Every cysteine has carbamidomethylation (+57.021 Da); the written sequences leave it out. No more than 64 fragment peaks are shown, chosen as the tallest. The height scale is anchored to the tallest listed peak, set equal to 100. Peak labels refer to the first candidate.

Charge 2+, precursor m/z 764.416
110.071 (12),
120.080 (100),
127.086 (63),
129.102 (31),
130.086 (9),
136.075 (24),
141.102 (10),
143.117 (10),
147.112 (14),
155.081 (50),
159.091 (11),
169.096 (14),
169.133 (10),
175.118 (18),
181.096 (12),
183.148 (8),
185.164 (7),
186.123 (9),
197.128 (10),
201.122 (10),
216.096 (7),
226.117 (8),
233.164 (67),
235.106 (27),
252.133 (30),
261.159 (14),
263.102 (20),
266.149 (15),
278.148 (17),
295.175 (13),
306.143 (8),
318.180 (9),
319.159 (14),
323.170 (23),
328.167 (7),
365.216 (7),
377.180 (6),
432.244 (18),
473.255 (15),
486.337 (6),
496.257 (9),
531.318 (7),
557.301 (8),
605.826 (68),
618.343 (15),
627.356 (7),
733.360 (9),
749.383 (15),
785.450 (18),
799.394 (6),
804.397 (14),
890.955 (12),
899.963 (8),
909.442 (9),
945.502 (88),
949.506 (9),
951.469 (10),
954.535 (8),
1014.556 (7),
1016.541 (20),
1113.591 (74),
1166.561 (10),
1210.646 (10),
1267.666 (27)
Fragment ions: 147.112 is y1 +K, 319.159 is y3 +GD, 432.244 is y4 +L, 618.343 is y6 +SV, 749.383 is y7 +M, 945.502 is y9 +PV, 473.255 is y9++, 1016.541 is y10 +A, 1113.591 is y11 +P, 557.301 is y11++, 1210.646 is y12 +P, 605.826 is y12++, 1267.666 is y13 +G, 261.159 is b2 +FI, 318.180 is b3 +G, 129.102 is y1-H2O, 130.086 is y1-NH3, 233.164 is a2, 127.086 is int. GP-CO, 141.102 is int. PA-CO, 155.081 is int. GP, 169.096 is int. PA, 169.133 is int. PV-CO, 197.128 is int. PV, 252.133 is int. GPP, 266.149 is int. PPA, 323.170 is int. GPPA, 328.167 is int. PVM, 365.216 is int. IGPP, 496.257 is int. PAPVM, 120.080 is F immonium
Rank 1: FIGPPAPVMSVLGDK
Confidence: 0.99
Modifications: none
Calculated monoisotopic mass: 1526.8167 Da
Cleavages seen: 10 of 14
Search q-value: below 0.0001
Residues the ladder does not order: F1-I2, P7-V8, S10-V11, G13-D14

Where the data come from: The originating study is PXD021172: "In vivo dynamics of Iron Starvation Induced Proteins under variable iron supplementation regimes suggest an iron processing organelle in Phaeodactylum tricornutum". Sampled organism(s): Phaeodactylum tricornutum. enzyme=trypsin. What were the spectra measured on? Q Exactive Plus.